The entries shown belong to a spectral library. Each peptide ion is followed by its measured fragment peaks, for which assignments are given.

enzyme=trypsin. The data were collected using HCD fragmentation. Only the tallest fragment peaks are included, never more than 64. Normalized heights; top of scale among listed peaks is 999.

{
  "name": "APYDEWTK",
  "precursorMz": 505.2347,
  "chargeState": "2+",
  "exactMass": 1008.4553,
  "peaks": [[105.45, 46], [110.07, 336], [113.77, 53], [120.08, 142], [129.10, 436, "y1-H2O"], [130.07, 227], [130.09, 232, "y1-NH3"], [136.08, 819, "imm. Y"], [141.10, 582, "a2"], [144.08, 50], [147.11, 453, "y1"], [159.08, 60], [159.09, 153, "imm. W"], [169.10, 286, "b2"], [175.12, 222], [175.32, 50], [201.12, 69], [211.01, 45], [223.15, 74], [230.15, 65, "y2-H2O"], [233.10, 67], [233.13, 394, "internal PY-CO"], [237.82, 50], [240.13, 51], [244.09, 47], [248.16, 249, "y2"], [258.15, 51], [261.12, 88, "internal PY"], [278.11, 74], [286.50, 50], [288.20, 149], [376.15, 154, "internal PYD"], [393.58, 45], [408.14, 218, "internal YDE"], [431.16, 74, "internal DEW"], [434.24, 205, "y3"], [469.71, 999, "y7++"], [563.29, 256, "y4"], [566.22, 65], [575.37, 67], [663.28, 65], [678.31, 564, "y5"], [752.42, 144], [758.42, 56], [823.36, 68, "y6-H2O"], [841.37, 950, "y6"], [841.55, 77], [938.42, 177, "y7"]]
}
Est. probability: 0.99